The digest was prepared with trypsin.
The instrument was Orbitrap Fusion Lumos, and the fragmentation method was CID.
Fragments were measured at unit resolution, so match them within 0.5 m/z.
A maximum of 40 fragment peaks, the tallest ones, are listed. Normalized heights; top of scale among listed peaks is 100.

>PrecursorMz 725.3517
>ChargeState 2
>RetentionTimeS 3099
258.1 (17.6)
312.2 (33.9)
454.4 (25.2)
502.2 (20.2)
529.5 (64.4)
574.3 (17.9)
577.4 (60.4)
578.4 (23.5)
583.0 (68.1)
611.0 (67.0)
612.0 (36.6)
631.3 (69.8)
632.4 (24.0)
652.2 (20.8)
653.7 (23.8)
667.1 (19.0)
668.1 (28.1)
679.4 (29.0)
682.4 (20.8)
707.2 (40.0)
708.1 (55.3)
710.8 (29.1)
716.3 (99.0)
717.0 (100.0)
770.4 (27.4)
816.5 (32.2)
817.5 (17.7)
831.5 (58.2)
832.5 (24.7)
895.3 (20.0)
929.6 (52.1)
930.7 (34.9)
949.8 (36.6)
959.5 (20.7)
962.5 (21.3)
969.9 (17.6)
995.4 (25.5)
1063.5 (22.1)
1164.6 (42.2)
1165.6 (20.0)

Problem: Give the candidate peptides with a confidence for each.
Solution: WVTTMSLGFDHR
Probability: 99%

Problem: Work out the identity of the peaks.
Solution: y2 +HR 312.2; y4 +FD 574.3; y5 +G 631.3; y7 +SL 831.5; y8 +M 962.5; y9 +T 1063.5; y10 +T 1164.6; y10++ 583.0; a2 258.1; a9 995.4; p-H2O++ 716.3; y5 M+1 632.4; y7 M+1 832.5; y10 M+1 1165.6